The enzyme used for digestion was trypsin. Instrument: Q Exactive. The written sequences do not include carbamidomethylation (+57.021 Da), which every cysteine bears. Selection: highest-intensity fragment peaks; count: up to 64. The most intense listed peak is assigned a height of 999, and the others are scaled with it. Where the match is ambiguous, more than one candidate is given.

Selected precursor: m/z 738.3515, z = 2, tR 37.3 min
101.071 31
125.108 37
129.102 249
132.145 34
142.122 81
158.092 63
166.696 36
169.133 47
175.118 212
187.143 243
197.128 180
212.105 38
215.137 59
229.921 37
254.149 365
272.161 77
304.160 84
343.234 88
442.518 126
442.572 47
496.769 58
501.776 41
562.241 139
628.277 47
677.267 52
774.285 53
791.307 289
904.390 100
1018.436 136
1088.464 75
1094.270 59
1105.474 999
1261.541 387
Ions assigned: y1-NH3 (158.092) | y1 (175.118) | a2 (187.143) | b2-H2O (197.128) | b2 (215.137) | b3-H2O (254.149) | b3 (272.161) | y2 (304.160) | y4 (562.241) | y5 (677.267) | y6-NH3 (774.285) | y6 (791.307) | y7 (904.390) | y8 (1018.436) | y9-NH3 (1088.464) | y9 (1105.474) | y11 (1261.541)
Sequence: LTGVSNLNDEEER (near certain, 99%)
Mods: none
Formula: C59H98N18O26
Theoretical neutral mass: 1474.6900 Da
Precursor mass error: -1.0 ppm
Matched intensity: 77%
Bonds covered: 10 of 12
Protein match: Flagellar biosynthesis protein FlhF (HMPREF9195_01576, A0AA87TEK9)
Order taken from the database: L1-T2